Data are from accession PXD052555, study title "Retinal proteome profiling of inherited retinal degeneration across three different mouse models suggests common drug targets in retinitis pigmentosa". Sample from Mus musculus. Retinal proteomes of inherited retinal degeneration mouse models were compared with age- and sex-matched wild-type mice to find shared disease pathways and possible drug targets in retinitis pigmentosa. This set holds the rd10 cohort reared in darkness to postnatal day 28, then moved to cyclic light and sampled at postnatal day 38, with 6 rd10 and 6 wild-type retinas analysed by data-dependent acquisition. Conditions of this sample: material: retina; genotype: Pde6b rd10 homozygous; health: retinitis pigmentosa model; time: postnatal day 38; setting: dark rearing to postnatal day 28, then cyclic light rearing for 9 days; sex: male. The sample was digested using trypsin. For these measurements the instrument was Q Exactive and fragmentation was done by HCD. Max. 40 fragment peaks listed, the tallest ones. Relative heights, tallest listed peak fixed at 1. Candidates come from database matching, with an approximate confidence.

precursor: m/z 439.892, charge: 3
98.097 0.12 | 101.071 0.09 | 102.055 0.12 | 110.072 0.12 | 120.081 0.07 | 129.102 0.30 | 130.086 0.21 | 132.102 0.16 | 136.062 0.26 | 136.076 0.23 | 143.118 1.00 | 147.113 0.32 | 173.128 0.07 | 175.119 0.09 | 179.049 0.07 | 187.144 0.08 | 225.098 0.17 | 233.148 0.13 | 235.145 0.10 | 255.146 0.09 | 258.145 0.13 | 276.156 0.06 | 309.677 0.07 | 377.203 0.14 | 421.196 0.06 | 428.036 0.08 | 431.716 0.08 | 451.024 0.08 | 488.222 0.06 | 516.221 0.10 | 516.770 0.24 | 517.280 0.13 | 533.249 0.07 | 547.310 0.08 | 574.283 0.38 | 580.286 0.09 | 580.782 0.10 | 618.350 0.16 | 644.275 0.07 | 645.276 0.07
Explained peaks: imm(E) at 102.055, y_1-H2O at 129.102, y_1-NH3 at 130.086, a_1 at 143.118, y_1 at 147.113, a_2 at 258.145, y_2 at 276.156, y_6^2 at 309.677, y_3 at 377.203, y_9^2 at 516.770, y_5 at 547.310, y_10^2 at 574.283, y_6 at 618.350
Interpretation: [+57.0215]-LDEREAGITEK
Probability correct: 0.90
Mods: carbamidomethylation on the N-terminus; Formula: C54H92N16O22; Explained intensity: 53%; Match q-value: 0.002; Protein's organism: Mus musculus; Stretches of unproven order: E3-E5, G7-I8